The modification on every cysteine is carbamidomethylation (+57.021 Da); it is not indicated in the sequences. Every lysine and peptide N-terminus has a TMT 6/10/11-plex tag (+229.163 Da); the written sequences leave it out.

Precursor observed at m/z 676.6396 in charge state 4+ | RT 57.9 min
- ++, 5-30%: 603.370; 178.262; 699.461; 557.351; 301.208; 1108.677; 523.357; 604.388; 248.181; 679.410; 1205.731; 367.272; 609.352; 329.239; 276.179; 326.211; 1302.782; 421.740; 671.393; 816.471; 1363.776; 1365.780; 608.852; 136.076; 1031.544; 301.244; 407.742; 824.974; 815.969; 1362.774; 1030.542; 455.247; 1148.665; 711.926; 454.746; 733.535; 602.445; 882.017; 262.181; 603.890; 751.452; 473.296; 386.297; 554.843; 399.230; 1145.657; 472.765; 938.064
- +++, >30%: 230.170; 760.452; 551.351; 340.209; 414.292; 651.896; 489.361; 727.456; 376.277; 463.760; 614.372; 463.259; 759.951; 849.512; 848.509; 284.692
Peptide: ALHQYTLEPSEKPFDLK
Estimated confidence: 99%
Other possibilities: none close
PTMs: only the fixed ones
Theoretical neutral mass: 2702.5252 Da
Measured neutral mass: 2702.529 Da
Stretches of unproven order: T6-E8, P9-K12
Peak annotations: imm Y at 136.076, cleaved tag at 230.170, b3++ at 276.179, b1+ at 301.208, b4++ at 340.209, y1+ at 376.277, a2+ at 386.297, b2+ at 414.292, b5++ at 421.740, b6-H2O++ at 463.259, b6-H2O++ iso1 at 463.760, y2+ at 489.361, a3+ at 523.357, b3+ at 551.351, y3+ at 604.388, int PSEK at 671.393, b4+ at 679.410, y4+ at 751.452, y9++ at 759.951, y5+ at 848.509, y5+ iso1 at 849.512

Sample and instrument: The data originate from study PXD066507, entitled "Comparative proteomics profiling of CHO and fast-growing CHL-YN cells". Source species: Cricetulus griseus. Recorded for this sample: tmt channels: CHO-K1-IgG cells, CHL-YN-IgG cells, lung tissue (triplicates); fraction: 12. The peptides come from proteins digested with trypsin. Instrument: Orbitrap Fusion Lumos (fragmentation by HCD).